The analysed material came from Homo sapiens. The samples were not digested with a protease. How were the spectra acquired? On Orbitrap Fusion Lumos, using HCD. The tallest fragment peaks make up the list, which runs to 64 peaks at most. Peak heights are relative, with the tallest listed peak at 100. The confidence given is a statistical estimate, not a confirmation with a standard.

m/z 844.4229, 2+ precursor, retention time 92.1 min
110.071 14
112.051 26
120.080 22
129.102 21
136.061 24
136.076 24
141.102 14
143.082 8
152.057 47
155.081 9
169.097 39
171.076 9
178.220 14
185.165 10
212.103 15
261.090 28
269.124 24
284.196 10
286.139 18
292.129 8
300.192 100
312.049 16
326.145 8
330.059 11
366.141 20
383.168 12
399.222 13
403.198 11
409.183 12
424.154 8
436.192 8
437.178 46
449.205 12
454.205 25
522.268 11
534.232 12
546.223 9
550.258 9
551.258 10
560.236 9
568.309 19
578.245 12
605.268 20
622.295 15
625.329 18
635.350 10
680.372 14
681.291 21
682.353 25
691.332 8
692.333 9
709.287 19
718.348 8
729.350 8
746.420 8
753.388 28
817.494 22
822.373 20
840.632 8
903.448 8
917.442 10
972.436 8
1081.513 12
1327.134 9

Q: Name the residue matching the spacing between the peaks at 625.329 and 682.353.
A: The separation is 57.024, consistent with glycine (G) at residue mass 57.021.

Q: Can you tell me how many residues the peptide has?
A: Residue count: 17.

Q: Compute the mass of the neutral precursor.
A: Take the m/z, subtract 1.00728, multiply what remains by 2, and you get 1686.831 Da.

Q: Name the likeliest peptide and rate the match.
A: MEYDGILIAGGPGNPAL [very high]

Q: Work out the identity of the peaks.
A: 136.076 -> Y immonium, 212.103 -> int(GGP), 261.090 -> b2, 269.124 -> int(PGN), 284.196 -> int(GIL), 286.139 -> int(DGI), 300.192 -> y3, 326.145 -> int(GPGN), 399.222 -> int(DGIL), 424.154 -> b3, 449.205 -> int(YDGI), 568.309 -> y6, 625.329 -> y7, 681.291 -> a6, 682.353 -> y8, 709.287 -> b6, 753.388 -> y9, 822.373 -> b7, 917.442 -> b8-18

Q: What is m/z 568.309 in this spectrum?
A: Identity of m/z 568.309: y6 - the last 6 residues (PGNPAL), charge 1+.

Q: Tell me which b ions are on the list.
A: b2, b3, b6 and b7.

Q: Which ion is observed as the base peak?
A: m/z 300.192 is identified as y3, representing the last 3 residues (PAL), charge 1+.